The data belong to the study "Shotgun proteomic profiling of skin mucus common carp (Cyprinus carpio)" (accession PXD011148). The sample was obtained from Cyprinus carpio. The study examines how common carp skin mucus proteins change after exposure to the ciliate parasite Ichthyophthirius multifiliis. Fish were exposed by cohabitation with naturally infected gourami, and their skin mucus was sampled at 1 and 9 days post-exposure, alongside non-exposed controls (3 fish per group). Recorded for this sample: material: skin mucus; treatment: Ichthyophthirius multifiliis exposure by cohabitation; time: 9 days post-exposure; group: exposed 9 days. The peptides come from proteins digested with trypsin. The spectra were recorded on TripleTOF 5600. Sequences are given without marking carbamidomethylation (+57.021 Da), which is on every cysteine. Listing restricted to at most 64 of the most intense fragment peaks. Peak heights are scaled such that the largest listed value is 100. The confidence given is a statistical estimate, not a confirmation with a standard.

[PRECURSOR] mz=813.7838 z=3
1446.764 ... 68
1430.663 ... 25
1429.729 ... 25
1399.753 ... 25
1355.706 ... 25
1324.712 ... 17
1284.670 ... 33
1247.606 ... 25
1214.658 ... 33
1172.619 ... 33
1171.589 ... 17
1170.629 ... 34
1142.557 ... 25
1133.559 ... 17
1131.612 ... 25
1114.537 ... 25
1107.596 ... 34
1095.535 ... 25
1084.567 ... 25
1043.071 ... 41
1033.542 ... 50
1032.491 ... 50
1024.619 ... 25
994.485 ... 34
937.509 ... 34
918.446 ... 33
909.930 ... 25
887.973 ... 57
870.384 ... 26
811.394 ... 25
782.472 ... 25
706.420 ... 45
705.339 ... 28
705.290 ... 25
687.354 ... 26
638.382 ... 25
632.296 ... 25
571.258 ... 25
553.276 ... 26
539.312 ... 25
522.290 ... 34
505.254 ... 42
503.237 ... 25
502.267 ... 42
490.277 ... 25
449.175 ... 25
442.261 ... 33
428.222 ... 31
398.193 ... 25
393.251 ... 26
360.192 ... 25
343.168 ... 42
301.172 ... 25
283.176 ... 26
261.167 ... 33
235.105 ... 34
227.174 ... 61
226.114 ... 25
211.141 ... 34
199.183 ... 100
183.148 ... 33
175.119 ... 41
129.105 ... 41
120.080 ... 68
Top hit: LLEPLVTQVTTLVNSSNKGPSNK
Confidence: 0.90
Alternative assignments: none close
Modifications: none
Precursor error: -3.5 ppm
Explained intensity: 26%
Backbone bonds with an ion: 7 of 22
Peak annotations: 502.267 y5, 918.446 y9, 1032.491 y10, 1446.764 y14, 887.973 y17^2, 937.509 y18^2, 227.174 b2, 428.222 y4-17, 1114.537 y11-17, 1429.729 y14-17, 199.183 a2, 283.176 internal-KGP